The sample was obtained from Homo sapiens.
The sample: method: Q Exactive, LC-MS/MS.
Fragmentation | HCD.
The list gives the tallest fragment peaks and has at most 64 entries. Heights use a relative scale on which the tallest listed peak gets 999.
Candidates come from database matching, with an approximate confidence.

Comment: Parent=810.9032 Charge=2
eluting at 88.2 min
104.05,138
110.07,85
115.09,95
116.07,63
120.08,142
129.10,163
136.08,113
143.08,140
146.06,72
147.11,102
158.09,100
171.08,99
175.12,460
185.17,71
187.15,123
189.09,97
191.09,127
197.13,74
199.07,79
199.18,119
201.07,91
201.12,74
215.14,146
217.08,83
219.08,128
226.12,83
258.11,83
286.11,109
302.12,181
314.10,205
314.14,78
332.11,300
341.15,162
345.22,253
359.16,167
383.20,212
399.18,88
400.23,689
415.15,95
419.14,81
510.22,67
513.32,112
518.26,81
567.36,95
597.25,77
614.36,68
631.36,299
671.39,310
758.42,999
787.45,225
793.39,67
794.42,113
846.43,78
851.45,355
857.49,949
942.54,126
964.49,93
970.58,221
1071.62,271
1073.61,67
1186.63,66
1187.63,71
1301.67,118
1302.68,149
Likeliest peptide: MSTN(+0.98)DTIVSGTLPQR (99%)
Mods: deamidation on N4
Precursor mass error: +5.8 ppm
Backbone bonds with an ion: 11 of 14
From protein: Fatty acid synthase (FASN, P49327)
Residues: 2073-2087
Species: Homo sapiens
Residues the ladder does not order: M1-S2, N4-D5, P13-Q14
Peak labels:
- 175.12: y1
- 400.23: y3
- 513.32: y4
- 614.36: y5
- 671.39: y6
- 758.42: y7
- 857.49: y8
- 970.58: y9
- 1071.62: y10
- 1301.67: y12
- 219.08: b2
- 158.09: y1-NH3
- 383.20: y3-NH3
- 201.07: b2-H2O
- 302.12: b3-H2O
- 191.09: a2
- 171.08: int(ST-H2O)
- 187.15: int(TI-CO)
- 189.09: int(ST)
- 197.13: int(TI-H2O)
- 199.07: int(TN(+0.98)-H2O)
- 215.14: int(TI)
- 217.08: int(TN(+0.98))
- 226.12: int(PQ)
- 314.10: int(TN(+0.98)D-H2O)
- 332.11: int(TN(+0.98)D)
- 419.14: int(STN(+0.98)D)
- 104.05: immonium M
- 1302.68: y12 isotope